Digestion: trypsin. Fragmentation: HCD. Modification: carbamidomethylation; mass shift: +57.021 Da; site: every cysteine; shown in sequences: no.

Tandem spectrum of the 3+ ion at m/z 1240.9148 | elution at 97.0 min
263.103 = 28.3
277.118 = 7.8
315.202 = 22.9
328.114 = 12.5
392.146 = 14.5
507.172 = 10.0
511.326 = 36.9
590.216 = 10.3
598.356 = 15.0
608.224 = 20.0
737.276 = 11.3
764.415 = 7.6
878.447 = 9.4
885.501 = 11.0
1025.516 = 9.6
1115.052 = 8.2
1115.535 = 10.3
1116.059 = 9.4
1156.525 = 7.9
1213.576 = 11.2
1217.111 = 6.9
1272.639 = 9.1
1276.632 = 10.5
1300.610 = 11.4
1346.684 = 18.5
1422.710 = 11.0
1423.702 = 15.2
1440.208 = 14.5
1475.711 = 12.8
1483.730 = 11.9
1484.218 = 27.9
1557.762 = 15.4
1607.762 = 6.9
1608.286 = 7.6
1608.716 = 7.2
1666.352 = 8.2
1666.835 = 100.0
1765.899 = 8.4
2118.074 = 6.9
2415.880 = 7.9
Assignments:
315.202 → y3
511.326 → y5
598.356 → y6
885.501 → y9
1422.710 → y14
1666.835 → y16
1765.899 → y17
2118.074 → y20
1272.639 → y24++
1440.208 → y27++
1483.730 → y28++
1607.762 → y30++
263.103 → b2
392.146 → b3
507.172 → b4
608.224 → b5
1115.052 → y21-NH3++
590.216 → b5-H2O
737.276 → b6-H2O
277.118 → internal-FE
1423.702 → y14 M+1
Putative IDs: {"DFEDTFSGMFNAIQNTHVPFFSSSESSLSPVAPK": "90%"}
Mods: none
Elemental formula: C167H242N40O55S
Monoisotopic mass: 3719.7090 Da
Mass error: +3.6 ppm
Explained intensity: 64%
Bond coverage: 15 of 33
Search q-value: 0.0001
Order not fixed by the main ion series: D1-F2, G8-F10, N11-Q14, N15-H17, P19-F20, F21-E25, S26-L28, P30-V31, A32-K34